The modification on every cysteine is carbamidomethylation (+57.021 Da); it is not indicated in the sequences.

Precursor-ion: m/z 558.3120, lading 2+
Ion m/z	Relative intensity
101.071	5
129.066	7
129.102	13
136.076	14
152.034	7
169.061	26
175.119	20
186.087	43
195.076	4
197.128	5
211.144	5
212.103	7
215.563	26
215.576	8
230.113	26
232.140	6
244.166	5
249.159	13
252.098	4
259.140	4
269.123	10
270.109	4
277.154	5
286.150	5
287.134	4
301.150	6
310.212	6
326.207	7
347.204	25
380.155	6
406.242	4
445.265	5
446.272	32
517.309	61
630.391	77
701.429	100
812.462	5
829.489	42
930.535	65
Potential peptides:
- GQTQALAVATR, probability 99%
Modifications: none
Theoretical neutral mass: 1114.6095 Da
Precursor mass error: -0.0 ppm
Explained intensity: 79%
Bond coverage: 8 of 10
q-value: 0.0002
From protein: Polyribonucleotide nucleotidyltransferase (NAMH_0858, B9L9F3)
Location: 373-383
Residues the ladder does not order: G1-Q2, A9-T10
Matched peaks: 101.07 = Imm-Q, 169.06 = b2-NH3, 175.12 = y1, 186.09 = b2, 212.10 = int(QT-H2O), 230.11 = int(QT), 259.14 = a3, 269.12 = b3-H2O, 270.11 = b3-NH3, 287.13 = b3, 301.15 = int(TQA), 347.20 = y3, 406.24 = y8-H2O++, 446.27 = y4, 517.31 = y5, 630.39 = y6, 701.43 = y7, 812.46 = y8-NH3, 829.49 = y8, 930.54 = y9

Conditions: The biological material was derived from Nautilia sp. PV-1. The sample: strain: PV-1; material: cells; genome: NZ_CP026530. Enzymatic digestion was performed using trypsin. Which instrument? Q Exactive HF.